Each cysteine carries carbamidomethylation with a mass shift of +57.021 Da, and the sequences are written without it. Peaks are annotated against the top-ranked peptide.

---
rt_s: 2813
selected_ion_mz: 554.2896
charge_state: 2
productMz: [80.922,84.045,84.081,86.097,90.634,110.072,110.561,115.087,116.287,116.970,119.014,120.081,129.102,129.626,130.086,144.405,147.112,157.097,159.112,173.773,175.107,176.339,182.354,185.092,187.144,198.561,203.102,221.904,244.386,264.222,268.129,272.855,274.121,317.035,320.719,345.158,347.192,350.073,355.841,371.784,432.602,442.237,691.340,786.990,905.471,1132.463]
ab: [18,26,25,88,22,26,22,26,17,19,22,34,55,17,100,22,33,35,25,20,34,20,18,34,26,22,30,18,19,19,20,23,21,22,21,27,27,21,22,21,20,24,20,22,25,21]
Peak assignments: 147.112 y1, 347.192 y3, 691.340 y6, 905.471 y8, 203.102 b2, 129.102 y1-H2O, 130.086 y1-NH3, 185.092 b2-H2O, 175.107 a2, 345.158 LCA internal, 84.045 immonium E-H2O, 84.081 immonium K-NH3, 86.097 immonium L/I
Top candidate: TTTLCALAEK, probability 90%
Modifications: only the fixed ones
Calculated mass: 1106.5642 Da
Matched intensity: 42%
Bond coverage: 4 of 9
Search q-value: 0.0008
Order not fixed by the main ion series: T3-L4, C5-L7, A8-E9

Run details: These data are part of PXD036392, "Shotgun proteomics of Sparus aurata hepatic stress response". The sample was taken from Sparus aurata. The digestion used trypsin. The measurements were made on Q Exactive.